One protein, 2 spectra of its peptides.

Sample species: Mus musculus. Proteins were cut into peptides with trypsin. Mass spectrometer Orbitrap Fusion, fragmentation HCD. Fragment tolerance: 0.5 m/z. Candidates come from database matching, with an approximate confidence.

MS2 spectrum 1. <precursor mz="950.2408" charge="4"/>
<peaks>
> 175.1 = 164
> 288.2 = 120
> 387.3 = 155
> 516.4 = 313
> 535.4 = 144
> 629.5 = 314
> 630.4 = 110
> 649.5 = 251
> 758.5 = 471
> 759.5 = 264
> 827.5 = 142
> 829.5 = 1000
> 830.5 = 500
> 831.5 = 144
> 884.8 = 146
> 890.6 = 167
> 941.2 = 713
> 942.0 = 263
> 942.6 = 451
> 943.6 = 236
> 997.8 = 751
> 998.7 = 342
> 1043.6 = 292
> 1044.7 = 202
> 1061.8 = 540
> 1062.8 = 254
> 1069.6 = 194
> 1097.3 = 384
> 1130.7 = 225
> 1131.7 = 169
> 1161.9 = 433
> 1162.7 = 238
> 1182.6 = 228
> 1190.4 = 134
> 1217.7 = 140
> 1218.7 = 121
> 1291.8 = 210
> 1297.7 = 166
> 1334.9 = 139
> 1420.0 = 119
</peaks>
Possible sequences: {"NLQRAEDELLDLQDKVIQAEGSDSSTLAEIEVLR": "99%"}
Ion assignments: 175.1 [y1+]; 288.2 [y2+]; 387.3 [y3+]; 516.4 [y4+]; 535.4 [b9++]; 629.5 [y5+]; 630.4 [y5+ isotope]; 649.5 [b11++]; 758.5 [y6+]; 759.5 [y6+ isotope]; 827.5 [b7+]; 829.5 [y7+]; 830.5 [y7+ isotope]; 941.2 [b16++]; 942.6 [y8+]; 943.6 [y8+ isotope]; 997.8 [b17++]; 1043.6 [y9+]; 1044.7 [y9+ isotope]; 1061.8 [b18++]; 1069.6 [b9+]; 1097.3 [b19++]; 1130.7 [y10+]; 1131.7 [y10+ isotope]; 1161.9 [b20++]; 1182.6 [b10+]; 1190.4 [b21++]; 1217.7 [y11+]; 1218.7 [y11+ isotope]; 1297.7 [b11+]; 1334.9 [b24++]; 1420.0 [b26-H2O++ or y13+]

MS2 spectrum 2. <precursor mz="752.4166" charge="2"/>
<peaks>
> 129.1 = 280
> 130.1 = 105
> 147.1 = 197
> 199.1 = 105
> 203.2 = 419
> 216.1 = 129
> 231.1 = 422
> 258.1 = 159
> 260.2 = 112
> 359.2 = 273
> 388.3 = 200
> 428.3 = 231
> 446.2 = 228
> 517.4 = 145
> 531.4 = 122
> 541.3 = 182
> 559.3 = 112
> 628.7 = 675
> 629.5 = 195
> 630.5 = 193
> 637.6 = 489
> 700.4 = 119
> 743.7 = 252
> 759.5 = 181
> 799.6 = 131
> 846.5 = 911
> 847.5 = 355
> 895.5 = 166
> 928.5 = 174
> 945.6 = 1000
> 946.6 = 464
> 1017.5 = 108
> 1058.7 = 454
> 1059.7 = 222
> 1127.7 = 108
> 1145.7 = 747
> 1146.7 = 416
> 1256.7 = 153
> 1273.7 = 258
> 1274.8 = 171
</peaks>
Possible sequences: {"TEQSLVSELEKLK": "99%"}
Ion assignments: 129.1 [y1-H2O+]; 147.1 [y1+]; 203.2 [a2+]; 231.1 [b2+]; 260.2 [y2+]; 359.2 [b3+]; 388.3 [y3+]; 428.3 [b4-H2O+]; 446.2 [b4+]; 517.4 [y4+]; 531.4 [a5+]; 541.3 [b5-H2O+]; 559.3 [b5+]; 630.5 [y5+]; 637.6 [y11++]; 743.7 [precursor-H2O++]; 759.5 [y6+]; 846.5 [y7+]; 847.5 [y7+ isotope]; 928.5 [y8-NH3+]; 945.6 [y8+]; 946.6 [y8+ isotope]; 1058.7 [y9+]; 1059.7 [y9+ isotope]; 1127.7 [y10-H2O+]; 1145.7 [y10+]; 1146.7 [y10+ isotope]; 1256.7 [y11-NH3+]; 1273.7 [y11+]; 1274.8 [y11+ isotope]

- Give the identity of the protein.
  Leucine zipper protein 1 (Luzp1, Q8R4U7).

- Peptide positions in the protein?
  NLQRAEDELLDLQDKVIQAEGSDSSTLAEIEVLR (36-69), TEQSLVSELEKLK (175-187).

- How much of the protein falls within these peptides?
  47 of 1068 residues (4%).